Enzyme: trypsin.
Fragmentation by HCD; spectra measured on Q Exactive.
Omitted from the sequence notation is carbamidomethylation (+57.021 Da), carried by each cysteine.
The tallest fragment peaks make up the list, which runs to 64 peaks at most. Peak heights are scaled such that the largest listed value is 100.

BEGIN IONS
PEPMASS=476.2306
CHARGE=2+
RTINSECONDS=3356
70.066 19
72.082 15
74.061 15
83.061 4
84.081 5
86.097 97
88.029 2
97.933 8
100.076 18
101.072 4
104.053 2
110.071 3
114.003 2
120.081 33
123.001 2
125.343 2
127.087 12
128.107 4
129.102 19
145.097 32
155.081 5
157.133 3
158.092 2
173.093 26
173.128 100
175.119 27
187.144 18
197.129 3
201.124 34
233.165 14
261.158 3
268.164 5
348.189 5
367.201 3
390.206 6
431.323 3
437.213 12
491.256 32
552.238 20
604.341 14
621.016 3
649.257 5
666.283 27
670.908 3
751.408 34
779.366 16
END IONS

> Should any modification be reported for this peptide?
None to report.

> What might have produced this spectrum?
1. ATLNDFDR [confident]

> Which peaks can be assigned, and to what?
175.119 is y1; 437.213 is y3; 552.238 is y4; 666.283 is y5; 779.366 is y6; 173.093 is b2; 158.092 is y1-NH3; 649.257 is y5-NH3; 155.081 is b2-H2O; 268.164 is b3-H2O; 145.097 is a2; 74.061 is immonium T; 86.097 is immonium L/I; 120.081 is immonium F

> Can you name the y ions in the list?
y1, y3, y4, y5 and y6.

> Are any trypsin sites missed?
None present.